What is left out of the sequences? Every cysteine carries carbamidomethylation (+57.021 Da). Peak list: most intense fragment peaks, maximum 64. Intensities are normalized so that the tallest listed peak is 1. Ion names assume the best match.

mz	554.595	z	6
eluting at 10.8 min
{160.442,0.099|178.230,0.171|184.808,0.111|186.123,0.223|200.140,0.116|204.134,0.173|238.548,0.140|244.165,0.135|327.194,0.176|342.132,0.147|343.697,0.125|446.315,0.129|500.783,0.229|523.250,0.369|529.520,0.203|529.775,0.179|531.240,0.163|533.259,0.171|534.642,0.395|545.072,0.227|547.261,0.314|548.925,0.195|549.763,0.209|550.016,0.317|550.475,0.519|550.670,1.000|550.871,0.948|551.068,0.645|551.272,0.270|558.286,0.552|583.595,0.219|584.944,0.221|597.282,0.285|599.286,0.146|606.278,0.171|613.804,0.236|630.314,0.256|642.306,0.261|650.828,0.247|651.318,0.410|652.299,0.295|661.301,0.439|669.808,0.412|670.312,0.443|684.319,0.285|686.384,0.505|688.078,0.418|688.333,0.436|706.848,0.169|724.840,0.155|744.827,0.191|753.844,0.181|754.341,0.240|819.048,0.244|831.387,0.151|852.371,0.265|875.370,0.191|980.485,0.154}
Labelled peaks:
204.134 y2 +GK
630.314 y12++
523.250 b5
652.299 b6 +E
852.371 b8 +EA
980.485 b9 +K
661.301 b12++ +PDE
753.844 b14++ +QG
875.370 b16++ +QD
186.123 y2-H2O
744.827 b14-H2O++
831.387 prec++++
754.341 b14++ isotope
Proposed peptides:
1. (-17.03)-QGKPEEEAKPDEQGQDEGKPEKQGKSDGEGK	90%
Elemental formula: C136H216N40O57; Theoretical neutral mass: 3321.5233 Da; Intensity explained: 19%; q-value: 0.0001; Order not shown by the fragments: Q1-E5, E7-A8, P10-E12, Q13-G14, Q15-D16, E17-K19, P20-E29, G30-K31

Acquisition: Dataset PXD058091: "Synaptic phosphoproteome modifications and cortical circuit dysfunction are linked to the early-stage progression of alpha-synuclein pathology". The sample material stems from Mus musculus. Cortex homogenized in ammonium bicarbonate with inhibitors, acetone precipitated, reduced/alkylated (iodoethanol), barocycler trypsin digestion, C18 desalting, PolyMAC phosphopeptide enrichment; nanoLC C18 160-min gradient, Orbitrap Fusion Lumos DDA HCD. Sample conditions: strain: C57; material: sensorimotor cortex homogenate; treatment: alpha-synuclein preformed fibrils; time: 3 months post-injection; extract: phosphopeptide enrichment (PolyMAC). Proteolytic enzyme: trypsin. Note that the data were acquired on Orbitrap Fusion Lumos with HCD fragmentation.